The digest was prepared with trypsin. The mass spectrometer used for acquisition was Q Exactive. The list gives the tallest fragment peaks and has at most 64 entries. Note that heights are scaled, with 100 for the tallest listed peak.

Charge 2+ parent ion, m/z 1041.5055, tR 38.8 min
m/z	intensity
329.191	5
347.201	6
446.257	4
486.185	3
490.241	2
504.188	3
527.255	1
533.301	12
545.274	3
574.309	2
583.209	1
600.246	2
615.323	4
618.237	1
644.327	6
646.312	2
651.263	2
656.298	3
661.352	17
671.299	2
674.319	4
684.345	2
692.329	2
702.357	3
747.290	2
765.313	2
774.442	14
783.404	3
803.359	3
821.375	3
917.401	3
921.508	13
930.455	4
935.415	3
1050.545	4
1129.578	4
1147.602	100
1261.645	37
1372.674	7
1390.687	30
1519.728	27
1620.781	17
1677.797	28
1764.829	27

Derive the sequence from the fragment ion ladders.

A neutral mass of 2080.996 Da follows from the precursor at m/z 1041.5055 with charge 2+.

For the y series, read from the C-terminus and start from water plus a proton (19.018):
y ion 446.257: +427.239 = unidentified residues
y ion 533.301: +87.044 = S
y ion 661.352: +128.051 = Q
y ion 774.442: +113.090 = L/I
y ion 921.508: +147.066 = F
y ion 1050.545: +129.037 = E
y ion 1147.602: +97.057 = P
y ion 1261.645: +114.043 = N
y ion 1390.687: +129.042 = E
y ion 1519.728: +129.041 = E
y ion 1620.781: +101.053 = T
y ion 1677.797: +57.016 = G
y ion 1764.829: +87.032 = S
Taking the last y ion from MH+ leaves 317.17 = unidentified residues

We read the b series from the N-terminus, starting from a proton (1.007):
b ion 692.329: +691.322 = unidentified residues
b ion 821.375: +129.046 = E
b ion 935.415: +114.040 = N

Combined: [gap 317.17]SGTEENPEFLQS[gap 427.239]. These steps give only the mass of each gap. L is written for L/I.

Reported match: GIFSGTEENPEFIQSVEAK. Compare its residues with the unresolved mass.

317.17 = GIF (calculated 317.174)
427.239 = VEAK (calculated 427.243)
Its calculated mass is 2080.995 Da, and the precursor gives 2080.996.

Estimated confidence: 0.99
Peak assignments: {"446.257": "y4", "533.301": "y5", "661.352": "y6", "774.442": "y7", "921.508": "y8", "1050.545": "y9", "1147.602": "y10", "574.309": "y10++", "1261.645": "y11", "1390.687": "y12", "1519.728": "y13", "1620.781": "y14", "1677.797": "y15", "1764.829": "y16", "692.329": "b7", "821.375": "b8", "935.415": "b9", "644.327": "y6-NH3", "1129.578": "y10-H2O", "1372.674": "y12-H2O", "545.274": "b6-H2O", "674.319": "b7-H2O", "803.359": "b8-H2O", "917.401": "b9-H2O"}